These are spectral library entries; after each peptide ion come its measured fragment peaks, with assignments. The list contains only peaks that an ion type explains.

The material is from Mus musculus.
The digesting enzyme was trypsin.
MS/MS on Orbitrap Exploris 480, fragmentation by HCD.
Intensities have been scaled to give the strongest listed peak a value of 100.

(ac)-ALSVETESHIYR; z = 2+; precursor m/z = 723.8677
136.077/5 <imm. Y>
159.114/31 <internal SV-CO>
169.098/4 <internal SV-H2O>
175.120/29 <y1+>
183.114/21 <internal LS-H2O>
187.109/17 <internal SV>
201.124/9 <internal LS>
225.099/9 <internal SH>
227.140/49 <b2+>
251.152/5 <internal HI>
286.177/4 <a3+>
296.162/83 <b3-H2O+>
314.172/22 <b3+>
338.184/25 <y2+>
395.231/16 <b4-H2O+>
451.268/16 <y3+>
588.329/21 <y4+>
675.360/37 <y5+>
804.405/27 <y6+>
905.451/62 <y7+>
1016.485/27 <y8-H2O+>
1034.495/100 <y8+>
1133.565/34 <y9+>
1202.584/7 <y10-H2O+>
1220.596/44 <y10+>
Probability correct: 99%

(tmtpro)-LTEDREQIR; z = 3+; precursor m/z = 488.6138
158.094/19 <y1-NH3+>
175.120/100 <y1+>
271.179/7 <y2-NH3+>
288.206/8 <y2+>
305.216/16 <whole tag>
342.696/7 <y5-NH3++>
351.209/64 <y5++>
390.307/8 <a1+>
400.210/8 <y6-NH3++>
408.723/68 <y6++>
416.265/25 <y3+>
418.302/33 <b1+>
519.351/20 <b2+>
527.298/9 <y4-H2O+>
545.309/30 <y4+>
588.818/24 <b7++>
648.395/17 <b3+>
684.385/18 <y5-NH3+>
701.411/12 <y5+>
763.422/9 <b4+>
799.412/29 <y6-NH3+>
928.456/16 <y7-NH3+>
1029.504/55 <y8-NH3+>
Probability correct: 99%

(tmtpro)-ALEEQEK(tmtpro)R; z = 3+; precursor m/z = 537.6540
175.120/100 <y1+>
304.216/30 <y2++>
305.215/37 <whole tag>
376.253/59 <b1+>
432.768/26 <y4++>
489.339/46 <b2+>
497.289/16 <y5++>
618.353/12 <y7++>
618.381/54 <b3+>
719.437/15 <y3-NH3+>
747.426/30 <b4+>
875.484/11 <b5+>
976.540/14 <y5-NH3+>
993.574/14 <y5+>
1004.533/24 <b6+>
1122.618/11 <y6+>
1235.700/25 <y7+>
Probability correct: 99%